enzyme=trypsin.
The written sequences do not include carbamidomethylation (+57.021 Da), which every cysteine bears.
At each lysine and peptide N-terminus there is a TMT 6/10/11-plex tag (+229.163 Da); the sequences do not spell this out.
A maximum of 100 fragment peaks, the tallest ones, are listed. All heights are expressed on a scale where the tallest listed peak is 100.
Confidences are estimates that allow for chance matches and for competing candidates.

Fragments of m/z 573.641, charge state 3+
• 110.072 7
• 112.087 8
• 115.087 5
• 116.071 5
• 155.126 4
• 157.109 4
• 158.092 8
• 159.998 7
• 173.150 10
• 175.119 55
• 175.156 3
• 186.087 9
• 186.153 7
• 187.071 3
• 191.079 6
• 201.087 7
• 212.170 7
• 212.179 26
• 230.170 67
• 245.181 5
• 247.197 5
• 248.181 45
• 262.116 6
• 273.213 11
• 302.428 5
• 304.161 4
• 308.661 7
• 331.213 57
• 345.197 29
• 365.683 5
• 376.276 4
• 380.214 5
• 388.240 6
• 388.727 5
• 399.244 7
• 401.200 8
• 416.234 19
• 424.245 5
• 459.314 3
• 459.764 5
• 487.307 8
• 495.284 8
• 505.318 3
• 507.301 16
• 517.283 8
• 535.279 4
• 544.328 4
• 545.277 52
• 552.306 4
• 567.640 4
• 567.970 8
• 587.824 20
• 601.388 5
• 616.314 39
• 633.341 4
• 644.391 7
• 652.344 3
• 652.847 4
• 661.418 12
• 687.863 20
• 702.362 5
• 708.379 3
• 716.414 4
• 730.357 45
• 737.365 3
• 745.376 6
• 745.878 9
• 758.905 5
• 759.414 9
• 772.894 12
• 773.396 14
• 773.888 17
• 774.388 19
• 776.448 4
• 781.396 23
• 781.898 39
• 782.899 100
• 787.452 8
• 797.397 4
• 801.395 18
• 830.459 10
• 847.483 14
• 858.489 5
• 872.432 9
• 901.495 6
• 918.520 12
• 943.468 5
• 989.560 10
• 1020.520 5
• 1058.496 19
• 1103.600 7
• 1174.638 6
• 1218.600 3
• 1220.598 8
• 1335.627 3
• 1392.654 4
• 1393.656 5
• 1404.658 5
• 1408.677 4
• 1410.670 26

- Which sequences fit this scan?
  DAEANAAADKER - 99%

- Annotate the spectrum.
  230.170 (whole tag) | 331.213 (y3^2) | 175.119 (y1) | 545.277 (b3) | 730.357 (b5) | 616.314 (b4) | 345.197 (b1) | 687.863 (y11^2) | 587.824 (y9^2) | 1058.496 (b9) | 416.234 (b2) | 801.395 (b6) | 847.483 (y5) | 773.396 (a6) | 661.418 (y3) | 772.894 (b11^2) | 918.520 (y6) | 830.459 (y5-NH3) | 989.560 (y7) | 186.087 (internal AN) | 759.414 (y4-NH3) | 872.432 (b7) | 495.284 (y7^2) | 517.283 (a3) | 567.970 (precursor-NH3^3) | 487.307 (internal KE) | 112.087 (R-NH3 immonium) | 158.092 (y1-NH3) | 1103.600 (y8) | 644.391 (y3-NH3) | 201.087 (internal AE) | 388.240 (a2) | 1174.638 (y9) | 901.495 (y6-NH3) | 388.727 (y4^2) | 459.764 (y6^2) | 380.214 (y4-NH3^2) | 943.468 (b8) | 702.362 (a5) | 424.245 (y5^2) | 544.328 (internal ADK) | 304.161 (y2) | 652.847 (y10^2+i) | 552.306 (y8^2) | 567.640 (precursor-H2O^3) | 157.109 (y1-H2O) | 776.448 (y4) | 187.071 (internal AD) | 652.344 (y10^2) | 708.379 (b10^2) | 459.314 (internal KE-CO)

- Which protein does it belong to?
  Chaperone protein dnaK2 (dnaK2, P50021), residues 512 to 523; it is shared, with other genes numbering 2.